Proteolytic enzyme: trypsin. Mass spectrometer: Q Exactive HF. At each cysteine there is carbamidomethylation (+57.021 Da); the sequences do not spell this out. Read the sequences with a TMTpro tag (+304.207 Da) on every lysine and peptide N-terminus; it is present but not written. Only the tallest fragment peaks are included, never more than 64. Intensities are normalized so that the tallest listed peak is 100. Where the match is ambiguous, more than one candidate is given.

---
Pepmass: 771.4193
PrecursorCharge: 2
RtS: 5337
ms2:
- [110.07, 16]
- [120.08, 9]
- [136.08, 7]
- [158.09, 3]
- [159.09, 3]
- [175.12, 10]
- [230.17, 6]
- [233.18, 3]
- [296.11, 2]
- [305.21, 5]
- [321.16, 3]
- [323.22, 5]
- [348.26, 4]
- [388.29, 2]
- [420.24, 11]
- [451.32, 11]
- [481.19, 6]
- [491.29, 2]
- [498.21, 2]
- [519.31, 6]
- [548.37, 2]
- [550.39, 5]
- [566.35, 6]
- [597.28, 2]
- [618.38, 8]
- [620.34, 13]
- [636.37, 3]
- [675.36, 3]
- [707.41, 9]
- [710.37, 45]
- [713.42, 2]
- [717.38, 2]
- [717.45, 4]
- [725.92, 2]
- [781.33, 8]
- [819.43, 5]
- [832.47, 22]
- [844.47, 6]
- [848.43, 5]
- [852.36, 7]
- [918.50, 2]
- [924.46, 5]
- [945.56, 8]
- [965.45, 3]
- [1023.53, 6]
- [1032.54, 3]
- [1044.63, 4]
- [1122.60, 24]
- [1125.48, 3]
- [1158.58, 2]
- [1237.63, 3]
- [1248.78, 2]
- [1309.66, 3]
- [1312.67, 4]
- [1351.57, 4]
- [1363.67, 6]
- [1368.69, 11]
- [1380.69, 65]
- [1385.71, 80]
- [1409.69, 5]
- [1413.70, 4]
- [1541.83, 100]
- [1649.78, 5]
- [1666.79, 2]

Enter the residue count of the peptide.
Its length is 10 residues.

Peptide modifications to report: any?
No, none to report.

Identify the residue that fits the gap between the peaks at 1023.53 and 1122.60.
Observed 99.07, residue mass 99.07, matched to valine (V).

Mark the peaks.
175.12 -> y1 | 498.21 -> y3 | 597.28 -> y4 | 710.37 -> y5 | 924.46 -> y7 | 1023.53 -> y8 | 1122.60 -> y9 | 420.24 -> b1 | 519.31 -> b2 | 618.38 -> b3 | 717.45 -> b4 | 832.47 -> b5 | 945.56 -> b6 | 1044.63 -> b7 | 158.09 -> y1-NH3 | 321.16 -> y2-NH3 | 481.19 -> y3-NH3 | 1541.83 -> prec | 136.08 -> imm. Y | 305.21 -> cleaved tag

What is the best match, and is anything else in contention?
#1 DVVVDLVCYR (99%)

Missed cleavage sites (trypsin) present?
No.

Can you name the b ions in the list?
b1, b2, b3, b4, b5, b6 and b7.

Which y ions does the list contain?
y1, y3, y4, y5, y7, y8 and y9.

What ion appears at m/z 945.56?
m/z: 945.56 | Ion: b6 | Description: the first 6 residues (DVVVDL), charge 1+